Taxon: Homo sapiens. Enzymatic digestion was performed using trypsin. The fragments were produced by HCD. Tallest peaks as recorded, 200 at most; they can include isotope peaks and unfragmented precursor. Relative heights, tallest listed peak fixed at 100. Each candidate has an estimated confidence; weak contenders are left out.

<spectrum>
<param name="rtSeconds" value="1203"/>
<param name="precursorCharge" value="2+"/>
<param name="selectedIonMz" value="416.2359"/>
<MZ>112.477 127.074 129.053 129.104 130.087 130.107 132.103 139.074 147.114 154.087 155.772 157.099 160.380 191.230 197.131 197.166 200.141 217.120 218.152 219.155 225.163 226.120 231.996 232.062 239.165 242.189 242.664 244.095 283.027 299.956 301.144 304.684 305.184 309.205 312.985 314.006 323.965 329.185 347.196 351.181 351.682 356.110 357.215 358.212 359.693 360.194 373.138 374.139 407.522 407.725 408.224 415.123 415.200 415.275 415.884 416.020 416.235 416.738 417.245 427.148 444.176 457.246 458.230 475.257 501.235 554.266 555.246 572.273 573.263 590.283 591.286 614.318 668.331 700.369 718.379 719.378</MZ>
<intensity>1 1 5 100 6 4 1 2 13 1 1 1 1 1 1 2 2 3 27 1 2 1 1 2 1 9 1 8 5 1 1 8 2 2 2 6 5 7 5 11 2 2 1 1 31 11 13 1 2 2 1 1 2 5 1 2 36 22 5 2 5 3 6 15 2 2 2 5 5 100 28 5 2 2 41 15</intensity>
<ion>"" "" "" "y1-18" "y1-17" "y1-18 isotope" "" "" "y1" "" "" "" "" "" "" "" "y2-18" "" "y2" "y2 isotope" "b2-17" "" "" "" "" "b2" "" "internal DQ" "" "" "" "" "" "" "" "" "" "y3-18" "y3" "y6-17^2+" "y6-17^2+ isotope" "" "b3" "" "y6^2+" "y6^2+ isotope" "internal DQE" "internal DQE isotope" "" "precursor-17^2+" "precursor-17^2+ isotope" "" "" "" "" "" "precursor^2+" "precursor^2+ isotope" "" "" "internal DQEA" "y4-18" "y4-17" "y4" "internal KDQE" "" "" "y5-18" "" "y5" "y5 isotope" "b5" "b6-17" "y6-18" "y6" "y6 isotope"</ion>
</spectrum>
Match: LKDQEAK
Certainty: 99%
Alternative assignments: n/a
Matched intensity: 86%; Backbone bonds with an ion: 6 of 6; Precursor neutral mass: 830.457 Da; Order taken from the database: none